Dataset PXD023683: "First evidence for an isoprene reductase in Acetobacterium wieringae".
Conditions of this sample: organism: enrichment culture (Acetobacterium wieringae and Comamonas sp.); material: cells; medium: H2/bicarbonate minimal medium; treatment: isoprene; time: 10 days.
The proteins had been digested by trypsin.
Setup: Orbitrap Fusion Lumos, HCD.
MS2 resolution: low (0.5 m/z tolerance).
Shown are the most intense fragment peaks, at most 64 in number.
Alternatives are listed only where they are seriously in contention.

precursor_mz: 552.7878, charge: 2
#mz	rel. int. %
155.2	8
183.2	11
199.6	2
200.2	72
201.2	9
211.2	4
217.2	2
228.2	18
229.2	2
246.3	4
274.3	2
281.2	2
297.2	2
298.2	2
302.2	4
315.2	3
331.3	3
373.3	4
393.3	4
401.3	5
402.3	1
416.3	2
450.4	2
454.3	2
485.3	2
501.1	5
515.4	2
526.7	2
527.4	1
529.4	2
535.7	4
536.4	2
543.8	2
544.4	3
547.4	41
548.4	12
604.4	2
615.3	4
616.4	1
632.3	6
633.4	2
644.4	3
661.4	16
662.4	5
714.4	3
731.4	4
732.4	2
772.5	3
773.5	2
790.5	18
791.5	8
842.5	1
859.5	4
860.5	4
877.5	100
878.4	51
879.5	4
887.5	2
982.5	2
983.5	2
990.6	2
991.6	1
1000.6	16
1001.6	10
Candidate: NLSENPGFVK (near certain, 99%)
Formula: C49H77N13O16 | Precursor error: -0.1 ppm | Bond coverage: 8 of 9
Marked peaks: 200.2 a2, 211.2 b2-NH3, 228.2 b2, 246.3 y2, 274.3 y5(2+), 297.2 b3-H2O, 315.2 b3, 331.3 y6(2+), 393.3 y3, 450.4 y4, 529.4 y5-H2O, 547.4 y5, 548.4 y5+i, 644.4 y6-NH3, 661.4 y6, 662.4 y6+i, 772.5 y7-H2O, 790.5 y7, 791.5 y7+i, 877.5 y8, 878.4 y8+i, 990.6 y9, 991.6 y9+i